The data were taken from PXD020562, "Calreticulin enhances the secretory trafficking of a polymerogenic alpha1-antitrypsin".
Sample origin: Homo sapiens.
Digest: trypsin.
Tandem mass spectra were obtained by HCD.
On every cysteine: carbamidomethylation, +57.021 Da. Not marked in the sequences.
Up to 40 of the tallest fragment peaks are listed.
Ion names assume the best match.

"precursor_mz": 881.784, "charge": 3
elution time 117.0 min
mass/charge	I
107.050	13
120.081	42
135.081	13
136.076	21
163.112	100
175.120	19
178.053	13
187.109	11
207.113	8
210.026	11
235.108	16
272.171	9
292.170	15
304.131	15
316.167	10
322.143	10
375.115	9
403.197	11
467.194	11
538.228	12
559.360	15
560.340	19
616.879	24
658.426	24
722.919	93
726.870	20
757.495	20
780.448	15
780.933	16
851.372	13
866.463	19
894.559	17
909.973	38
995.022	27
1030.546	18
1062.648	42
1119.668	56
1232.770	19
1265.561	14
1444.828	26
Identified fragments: 175.120 is y1 +R; 559.360 is y5; 658.426 is y6 +V; 757.495 is y7 +V; 894.559 is y8 +H; 1062.648 is y10 +PA; 1119.668 is y11 +G; 560.340 is y11++; 616.879 is y12++ +L; 1444.828 is y14 +PD; 722.919 is y14++; 866.463 is y17++ +GDD; 909.973 is y18++ +S; 995.022 is y20++ +GL; 1030.546 is y21++ +A; 187.109 is b2 +VS; 316.167 is b3-H2O; 403.197 is b4-H2O; 207.113 is SF-CO internal; 235.108 is SF internal; 304.131 is SFS-H2O internal; 322.143 is SFS internal; 375.115 is SGDD internal; 120.081 is Imm-F; 136.076 is Imm-Y
Candidates: {"VSFSYAGLSGDDPDLGPAHVVTVIAR": "near certain"}
Elemental formula: C118H183N31O38
Theoretical neutral mass: 2642.3340 Da
Bond coverage: 14 of 25
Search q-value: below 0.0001
Source protein: Transmembrane protein 43 (TMEM43, Q9BTV4)
Position in protein: 241-266